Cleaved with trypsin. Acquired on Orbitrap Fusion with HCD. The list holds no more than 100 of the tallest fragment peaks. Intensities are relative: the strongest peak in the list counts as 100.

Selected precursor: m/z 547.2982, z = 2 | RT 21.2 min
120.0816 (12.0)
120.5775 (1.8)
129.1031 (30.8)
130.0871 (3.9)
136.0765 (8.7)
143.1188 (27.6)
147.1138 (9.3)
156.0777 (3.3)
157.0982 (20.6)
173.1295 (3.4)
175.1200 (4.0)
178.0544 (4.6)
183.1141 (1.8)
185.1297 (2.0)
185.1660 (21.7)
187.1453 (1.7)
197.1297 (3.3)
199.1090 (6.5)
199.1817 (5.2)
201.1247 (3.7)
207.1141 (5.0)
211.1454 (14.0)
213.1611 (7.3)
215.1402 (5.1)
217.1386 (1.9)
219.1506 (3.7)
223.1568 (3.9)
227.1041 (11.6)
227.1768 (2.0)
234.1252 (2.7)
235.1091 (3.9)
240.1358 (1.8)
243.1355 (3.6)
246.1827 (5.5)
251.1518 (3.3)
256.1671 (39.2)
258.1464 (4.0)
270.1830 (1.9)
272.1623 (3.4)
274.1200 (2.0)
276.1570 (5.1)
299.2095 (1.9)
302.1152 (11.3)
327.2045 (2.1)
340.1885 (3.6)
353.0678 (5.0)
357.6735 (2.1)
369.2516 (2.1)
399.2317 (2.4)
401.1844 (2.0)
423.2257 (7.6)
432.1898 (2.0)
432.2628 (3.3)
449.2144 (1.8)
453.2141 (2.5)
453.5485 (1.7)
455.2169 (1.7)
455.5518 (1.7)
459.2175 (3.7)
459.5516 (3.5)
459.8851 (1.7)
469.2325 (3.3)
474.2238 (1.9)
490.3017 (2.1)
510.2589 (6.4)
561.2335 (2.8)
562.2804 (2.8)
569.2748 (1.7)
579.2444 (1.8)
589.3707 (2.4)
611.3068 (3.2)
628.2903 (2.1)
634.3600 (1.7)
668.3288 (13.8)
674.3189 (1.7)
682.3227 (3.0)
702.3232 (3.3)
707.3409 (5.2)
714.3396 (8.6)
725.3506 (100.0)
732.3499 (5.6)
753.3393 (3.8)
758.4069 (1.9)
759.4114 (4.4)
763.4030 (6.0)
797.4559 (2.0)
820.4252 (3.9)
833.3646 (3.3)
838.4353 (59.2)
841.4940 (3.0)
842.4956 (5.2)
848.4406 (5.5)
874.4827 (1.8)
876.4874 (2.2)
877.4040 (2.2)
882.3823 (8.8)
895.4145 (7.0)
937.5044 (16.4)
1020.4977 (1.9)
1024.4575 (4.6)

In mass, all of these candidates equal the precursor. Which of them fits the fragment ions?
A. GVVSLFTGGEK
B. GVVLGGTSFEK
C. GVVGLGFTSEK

Answer B: GVVLGGTSFEK. b and y ions matched to peaks: 6 for A, 12 for B and 8 for C.

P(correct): 99%
Explained peaks: 147.1138 y1, 276.1570 y2, 423.2257 y3, 510.2589 y4, 611.3068 y5, 668.3288 y6, 725.3506 y7, 838.4353 y8, 937.5044 y9, 157.0982 b2, 256.1671 b3, 369.2516 b4, 130.0871 y1-17, 258.1464 y2-18, 707.3409 y7-18, 820.4252 y8-18, 129.1031 a2, 185.1660 int. VL-28, 207.1141 int. SF-28, 213.1611 int. VL, 235.1091 int. SF, 270.1830 int. VLG, 327.2045 int. VLGG, 120.0816 immonium F